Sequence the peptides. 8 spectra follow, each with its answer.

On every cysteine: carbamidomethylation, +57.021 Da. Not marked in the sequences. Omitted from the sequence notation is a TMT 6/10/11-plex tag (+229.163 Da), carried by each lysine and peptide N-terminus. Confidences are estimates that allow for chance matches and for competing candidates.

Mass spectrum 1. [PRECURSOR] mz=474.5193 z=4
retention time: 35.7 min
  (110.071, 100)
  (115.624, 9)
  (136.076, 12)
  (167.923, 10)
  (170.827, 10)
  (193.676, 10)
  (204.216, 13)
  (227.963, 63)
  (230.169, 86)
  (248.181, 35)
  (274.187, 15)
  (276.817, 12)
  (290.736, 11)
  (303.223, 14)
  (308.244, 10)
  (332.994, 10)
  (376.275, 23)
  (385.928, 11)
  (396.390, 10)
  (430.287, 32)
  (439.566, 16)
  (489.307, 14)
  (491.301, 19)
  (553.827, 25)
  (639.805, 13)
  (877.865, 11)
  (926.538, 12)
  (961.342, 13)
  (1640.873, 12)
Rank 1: TVTEEEKEDK [99%]
Mods: only the fixed ones
Explained intensity: 34%
Precursor neutral mass: 1894.048 Da
Annotation:
  (110.071, 100) ?
  (115.624, 9) ?
  (136.076, 12) ?
  (167.923, 10) ?
  (170.827, 10) ?
  (193.676, 10) ?
  (204.216, 13) ?
  (227.963, 63) ?
  (230.169, 86) intact tag
  (248.181, 35) ?
  (274.187, 15) ?
  (276.817, 12) ?
  (290.736, 11) ?
  (303.223, 14) a1
  (308.244, 10) ?
  (332.994, 10) ?
  (376.275, 23) y1
  (385.928, 11) ?
  (396.390, 10) ?
  (430.287, 32) b2
  (439.566, 16) ?
  (489.307, 14) y4(2+)
  (491.301, 19) y2
  (553.827, 25) y5(2+)
  (639.805, 13) ?
  (877.865, 11) ?
  (926.538, 12) ?
  (961.342, 13) ?
  (1640.873, 12) ?

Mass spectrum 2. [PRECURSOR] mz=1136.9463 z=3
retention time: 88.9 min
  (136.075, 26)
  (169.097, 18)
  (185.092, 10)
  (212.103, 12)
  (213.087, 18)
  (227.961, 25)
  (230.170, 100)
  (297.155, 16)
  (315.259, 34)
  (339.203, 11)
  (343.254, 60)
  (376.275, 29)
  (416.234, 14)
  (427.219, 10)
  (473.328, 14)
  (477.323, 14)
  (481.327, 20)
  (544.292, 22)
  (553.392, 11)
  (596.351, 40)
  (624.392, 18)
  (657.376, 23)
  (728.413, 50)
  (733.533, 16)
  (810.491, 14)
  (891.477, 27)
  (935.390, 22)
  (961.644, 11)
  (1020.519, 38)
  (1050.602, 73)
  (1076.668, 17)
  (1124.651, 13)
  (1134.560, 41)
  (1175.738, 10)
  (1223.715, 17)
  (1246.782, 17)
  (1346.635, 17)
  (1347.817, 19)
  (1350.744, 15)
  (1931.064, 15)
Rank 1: GEQIAYENPDITQEMLTAVDEVKK [99%]
Mods: only the fixed ones
Explained intensity: 56%
Precursor neutral mass: 3407.817 Da
Annotation:
  (136.075, 26) Imm-Y
  (169.097, 18) ?
  (185.092, 10) int(PD-CO)
  (212.103, 12) int(NP)
  (213.087, 18) int(PD)
  (227.961, 25) ?
  (230.170, 100) intact tag
  (297.155, 16) ?
  (315.259, 34) ?
  (339.203, 11) ?
  (343.254, 60) ?
  (376.275, 29) y1
  (416.234, 14) b2
  (427.219, 10) int(PDIT)
  (473.328, 14) ?
  (477.323, 14) ?
  (481.327, 20) y4(2+)
  (544.292, 22) b3
  (553.392, 11) ?
  (596.351, 40) ?
  (624.392, 18) ?
  (657.376, 23) b4
  (728.413, 50) b5
  (733.533, 16) y2
  (810.491, 14) ?
  (891.477, 27) b6
  (935.390, 22) ?
  (961.644, 11) y4
  (1020.519, 38) b7
  (1050.602, 73) ?
  (1076.668, 17) y5
  (1124.651, 13) ?
  (1134.560, 41) b8
  (1175.738, 10) y6
  (1223.715, 17) ?
  (1246.782, 17) y7
  (1346.635, 17) b10
  (1347.817, 19) y8
  (1350.744, 15) ?
  (1931.064, 15) ?

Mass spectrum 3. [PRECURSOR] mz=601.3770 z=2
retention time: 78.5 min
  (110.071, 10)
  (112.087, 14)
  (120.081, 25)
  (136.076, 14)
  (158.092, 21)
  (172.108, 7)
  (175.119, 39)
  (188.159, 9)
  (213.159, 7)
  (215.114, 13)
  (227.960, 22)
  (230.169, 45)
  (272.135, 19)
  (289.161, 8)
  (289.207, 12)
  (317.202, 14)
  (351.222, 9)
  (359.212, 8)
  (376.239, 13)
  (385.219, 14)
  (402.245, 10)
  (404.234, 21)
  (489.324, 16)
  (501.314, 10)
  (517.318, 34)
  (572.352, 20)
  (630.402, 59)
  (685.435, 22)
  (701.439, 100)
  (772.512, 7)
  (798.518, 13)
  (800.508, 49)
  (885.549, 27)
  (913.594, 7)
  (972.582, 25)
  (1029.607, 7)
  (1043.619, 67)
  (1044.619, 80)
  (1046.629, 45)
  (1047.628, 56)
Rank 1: SSLLAVLGGR [99%]
Mods: only the fixed ones
Explained intensity: 62%
Precursor neutral mass: 1200.739 Da
Annotation:
  (110.071, 10) ?
  (112.087, 14) Imm-R-NH3
  (120.081, 25) ?
  (136.076, 14) ?
  (158.092, 21) y1-NH3
  (172.108, 7) ?
  (175.119, 39) y1
  (188.159, 9) ?
  (213.159, 7) int(VL)
  (215.114, 13) y2-NH3
  (227.960, 22) ?
  (230.169, 45) intact tag
  (272.135, 19) y3-NH3
  (289.161, 8) y3
  (289.207, 12) a1
  (317.202, 14) b1
  (351.222, 9) ?
  (359.212, 8) ?
  (376.239, 13) a2
  (385.219, 14) y4-NH3
  (402.245, 10) y4
  (404.234, 21) b2
  (489.324, 16) a3
  (501.314, 10) y5
  (517.318, 34) b3
  (572.352, 20) y6
  (630.402, 59) b4
  (685.435, 22) y7
  (701.439, 100) b5
  (772.512, 7) a6
  (798.518, 13) y8
  (800.508, 49) b6
  (885.549, 27) y9
  (913.594, 7) b7
  (972.582, 25) ?
  (1029.607, 7) ?
  (1043.619, 67) ?
  (1044.619, 80) ?
  (1046.629, 45) ?
  (1047.628, 56) ?

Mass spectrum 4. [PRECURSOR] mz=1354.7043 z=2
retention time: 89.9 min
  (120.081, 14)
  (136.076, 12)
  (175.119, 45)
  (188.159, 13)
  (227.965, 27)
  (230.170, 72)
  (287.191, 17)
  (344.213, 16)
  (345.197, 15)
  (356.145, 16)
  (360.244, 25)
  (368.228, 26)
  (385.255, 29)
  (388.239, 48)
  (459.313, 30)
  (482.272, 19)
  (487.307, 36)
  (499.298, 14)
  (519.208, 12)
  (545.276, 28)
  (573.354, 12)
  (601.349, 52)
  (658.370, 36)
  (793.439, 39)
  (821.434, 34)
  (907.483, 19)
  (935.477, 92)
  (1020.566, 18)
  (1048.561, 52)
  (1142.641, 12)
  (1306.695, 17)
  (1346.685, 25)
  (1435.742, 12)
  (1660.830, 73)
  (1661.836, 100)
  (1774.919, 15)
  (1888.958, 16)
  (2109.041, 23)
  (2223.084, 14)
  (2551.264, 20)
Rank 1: GTVNGYNLPEEYANTLMINPLR [99%]
Mods: only the fixed ones
Explained intensity: 79%
Precursor neutral mass: 2707.394 Da
Annotation:
  (120.081, 14) ?
  (136.076, 12) Imm-Y
  (175.119, 45) y1
  (188.159, 13) ?
  (227.965, 27) ?
  (230.170, 72) intact tag
  (287.191, 17) b1
  (344.213, 16) ?
  (345.197, 15) ?
  (356.145, 16) int(PEE)
  (360.244, 25) a2
  (368.228, 26) y3-NH3
  (385.255, 29) y3
  (388.239, 48) b2
  (459.313, 30) a3
  (482.272, 19) y4-NH3
  (487.307, 36) b3
  (499.298, 14) y4
  (519.208, 12) int(PEEY)
  (545.276, 28) ?
  (573.354, 12) a4
  (601.349, 52) b4
  (658.370, 36) b5
  (793.439, 39) a6
  (821.434, 34) b6
  (907.483, 19) a7
  (935.477, 92) b7
  (1020.566, 18) a8
  (1048.561, 52) b8
  (1142.641, 12) y10
  (1306.695, 17) ?
  (1346.685, 25) ?
  (1435.742, 12) ?
  (1660.830, 73) y14
  (1661.836, 100) y14 13C
  (1774.919, 15) ?
  (1888.958, 16) ?
  (2109.041, 23) ?
  (2223.084, 14) ?
  (2551.264, 20) ?

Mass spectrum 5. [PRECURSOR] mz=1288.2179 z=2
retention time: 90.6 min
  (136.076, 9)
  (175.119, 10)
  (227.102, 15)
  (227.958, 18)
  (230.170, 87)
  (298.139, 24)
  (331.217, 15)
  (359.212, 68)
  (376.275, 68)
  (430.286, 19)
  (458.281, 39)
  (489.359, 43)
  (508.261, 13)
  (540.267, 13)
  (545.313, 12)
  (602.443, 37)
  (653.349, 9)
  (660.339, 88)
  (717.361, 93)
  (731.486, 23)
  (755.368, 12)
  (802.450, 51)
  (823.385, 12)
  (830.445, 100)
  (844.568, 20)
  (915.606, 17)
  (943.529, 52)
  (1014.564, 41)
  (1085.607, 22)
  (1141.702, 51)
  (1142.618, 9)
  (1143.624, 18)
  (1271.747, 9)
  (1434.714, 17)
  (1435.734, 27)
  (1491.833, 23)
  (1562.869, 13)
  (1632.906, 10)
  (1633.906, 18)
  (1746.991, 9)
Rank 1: EVSDGIIAAGYEPEALEILK [99%]
Mods: only the fixed ones
Explained intensity: 85%
Precursor neutral mass: 2574.421 Da
Annotation:
  (136.076, 9) Imm-Y
  (175.119, 10) ?
  (227.102, 15) int(EP)
  (227.958, 18) ?
  (230.170, 87) intact tag
  (298.139, 24) int(PEA)
  (331.217, 15) a1
  (359.212, 68) b1
  (376.275, 68) y1
  (430.286, 19) a2
  (458.281, 39) b2
  (489.359, 43) y2
  (508.261, 13) ?
  (540.267, 13) int(PEALE)
  (545.313, 12) b3
  (602.443, 37) y3
  (653.349, 9) int(PEALEI)
  (660.339, 88) b4
  (717.361, 93) b5
  (731.486, 23) y4
  (755.368, 12) ?
  (802.450, 51) a6
  (823.385, 12) ?
  (830.445, 100) b6
  (844.568, 20) y5
  (915.606, 17) y6
  (943.529, 52) b7
  (1014.564, 41) b8
  (1085.607, 22) b9
  (1141.702, 51) y8
  (1142.618, 9) b10
  (1143.624, 18) ?
  (1271.747, 9) ?
  (1434.714, 17) ?
  (1435.734, 27) ?
  (1491.833, 23) ?
  (1562.869, 13) ?
  (1632.906, 10) y13
  (1633.906, 18) y13 13C
  (1746.991, 9) ?

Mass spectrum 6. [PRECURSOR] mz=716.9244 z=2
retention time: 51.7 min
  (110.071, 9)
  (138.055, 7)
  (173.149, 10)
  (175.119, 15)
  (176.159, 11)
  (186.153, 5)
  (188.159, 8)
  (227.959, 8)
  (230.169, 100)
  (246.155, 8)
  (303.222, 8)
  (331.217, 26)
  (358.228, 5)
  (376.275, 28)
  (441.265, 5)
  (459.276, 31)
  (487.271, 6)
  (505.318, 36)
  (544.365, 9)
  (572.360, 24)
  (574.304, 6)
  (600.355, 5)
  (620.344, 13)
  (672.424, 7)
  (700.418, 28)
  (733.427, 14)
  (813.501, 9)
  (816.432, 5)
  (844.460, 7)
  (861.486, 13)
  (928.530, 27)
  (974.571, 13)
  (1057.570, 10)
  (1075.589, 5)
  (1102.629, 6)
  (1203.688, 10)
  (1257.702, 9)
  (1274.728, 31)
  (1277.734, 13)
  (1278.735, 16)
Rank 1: TQLQLDEK [99%]
Mods: only the fixed ones
Explained intensity: 68%
Precursor neutral mass: 1431.834 Da
Annotation:
  (110.071, 9) ?
  (138.055, 7) ?
  (173.149, 10) ?
  (175.119, 15) ?
  (176.159, 11) ?
  (186.153, 5) ?
  (188.159, 8) ?
  (227.959, 8) ?
  (230.169, 100) intact tag
  (246.155, 8) ?
  (303.222, 8) a1
  (331.217, 26) b1
  (358.228, 5) ?
  (376.275, 28) y1
  (441.265, 5) b2-H2O
  (459.276, 31) b2
  (487.271, 6) ?
  (505.318, 36) y2
  (544.365, 9) a3
  (572.360, 24) b3
  (574.304, 6) ?
  (600.355, 5) ?
  (620.344, 13) y3
  (672.424, 7) a4
  (700.418, 28) b4
  (733.427, 14) y4
  (813.501, 9) b5
  (816.432, 5) ?
  (844.460, 7) y5-NH3
  (861.486, 13) y5
  (928.530, 27) b6
  (974.571, 13) y6
  (1057.570, 10) b7
  (1075.589, 5) ?
  (1102.629, 6) y7
  (1203.688, 10) ?
  (1257.702, 9) ?
  (1274.728, 31) ?
  (1277.734, 13) ?
  (1278.735, 16) ?

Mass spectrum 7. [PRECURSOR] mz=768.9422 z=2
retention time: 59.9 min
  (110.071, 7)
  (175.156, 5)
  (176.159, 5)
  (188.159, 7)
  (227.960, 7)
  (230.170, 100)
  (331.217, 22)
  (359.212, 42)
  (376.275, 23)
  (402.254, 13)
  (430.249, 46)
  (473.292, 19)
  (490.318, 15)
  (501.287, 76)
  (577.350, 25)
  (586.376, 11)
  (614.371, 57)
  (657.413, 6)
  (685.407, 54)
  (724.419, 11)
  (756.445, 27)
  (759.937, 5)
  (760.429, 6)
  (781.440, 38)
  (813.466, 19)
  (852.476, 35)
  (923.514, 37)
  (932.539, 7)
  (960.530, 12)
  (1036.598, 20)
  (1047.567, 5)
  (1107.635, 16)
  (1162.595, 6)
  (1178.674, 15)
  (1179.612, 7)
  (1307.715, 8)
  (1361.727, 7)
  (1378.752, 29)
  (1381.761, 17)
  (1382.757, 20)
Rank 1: EAALAAGFSNK [99%]
Mods: only the fixed ones
Explained intensity: 86%
Precursor neutral mass: 1535.870 Da
Annotation:
  (110.071, 7) ?
  (175.156, 5) ?
  (176.159, 5) ?
  (188.159, 7) ?
  (227.960, 7) ?
  (230.170, 100) intact tag
  (331.217, 22) a1
  (359.212, 42) b1
  (376.275, 23) y1
  (402.254, 13) a2
  (430.249, 46) b2
  (473.292, 19) a3
  (490.318, 15) y2
  (501.287, 76) b3
  (577.350, 25) y3
  (586.376, 11) a4
  (614.371, 57) b4
  (657.413, 6) a5
  (685.407, 54) b5
  (724.419, 11) y4
  (756.445, 27) b6
  (759.937, 5) precursor-H2O(2+)
  (760.429, 6) precursor-NH3(2+)
  (781.440, 38) y5
  (813.466, 19) b7
  (852.476, 35) y6
  (923.514, 37) y7
  (932.539, 7) a8
  (960.530, 12) b8
  (1036.598, 20) y8
  (1047.567, 5) b9
  (1107.635, 16) y9
  (1162.595, 6) ?
  (1178.674, 15) y10
  (1179.612, 7) ?
  (1307.715, 8) ?
  (1361.727, 7) ?
  (1378.752, 29) ?
  (1381.761, 17) ?
  (1382.757, 20) ?

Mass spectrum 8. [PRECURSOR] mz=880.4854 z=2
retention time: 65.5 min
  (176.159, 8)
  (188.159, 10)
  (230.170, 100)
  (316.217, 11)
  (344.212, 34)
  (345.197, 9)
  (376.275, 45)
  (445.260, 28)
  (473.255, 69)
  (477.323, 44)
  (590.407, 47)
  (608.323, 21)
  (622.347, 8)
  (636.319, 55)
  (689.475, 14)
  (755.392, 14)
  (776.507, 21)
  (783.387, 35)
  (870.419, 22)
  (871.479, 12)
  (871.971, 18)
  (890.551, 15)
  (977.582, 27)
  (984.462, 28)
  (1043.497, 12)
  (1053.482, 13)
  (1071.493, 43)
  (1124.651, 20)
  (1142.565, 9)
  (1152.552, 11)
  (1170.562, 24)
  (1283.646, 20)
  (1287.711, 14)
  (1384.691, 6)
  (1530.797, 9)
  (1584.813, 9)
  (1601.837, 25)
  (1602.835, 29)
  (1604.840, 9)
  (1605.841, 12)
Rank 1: NEYFSNSVLTK [99%]
Mods: only the fixed ones
Explained intensity: 87%
Precursor neutral mass: 1758.956 Da
Annotation:
  (176.159, 8) ?
  (188.159, 10) ?
  (230.170, 100) intact tag
  (316.217, 11) a1
  (344.212, 34) b1
  (345.197, 9) ?
  (376.275, 45) y1
  (445.260, 28) a2
  (473.255, 69) b2
  (477.323, 44) y2
  (590.407, 47) y3
  (608.323, 21) a3
  (622.347, 8) ?
  (636.319, 55) b3
  (689.475, 14) y4
  (755.392, 14) a4
  (776.507, 21) y5
  (783.387, 35) b4
  (870.419, 22) b5
  (871.479, 12) precursor-H2O(2+)
  (871.971, 18) precursor-NH3(2+)
  (890.551, 15) y6
  (977.582, 27) y7
  (984.462, 28) b6
  (1043.497, 12) a7
  (1053.482, 13) b7-H2O
  (1071.493, 43) b7
  (1124.651, 20) y8
  (1142.565, 9) a8
  (1152.552, 11) b8-H2O
  (1170.562, 24) b8
  (1283.646, 20) b9
  (1287.711, 14) y9
  (1384.691, 6) b10
  (1530.797, 9) ?
  (1584.813, 9) ?
  (1601.837, 25) ?
  (1602.835, 29) ?
  (1604.840, 9) ?
  (1605.841, 12) ?

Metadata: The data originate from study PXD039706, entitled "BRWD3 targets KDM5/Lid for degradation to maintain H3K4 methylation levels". The specimen is from Drosophila melanogaster. Experimental condition: material: embryos; time: 18-24 h after egg laying; extract: anti-HA immunoprecipitation; mixed conditions: BRWD3-HA IP and Oregon-R control IP, 3 replicates each. For digestion, trypsin was used. The instrument in this experiment was Orbitrap Fusion; ions were fragmented by HCD.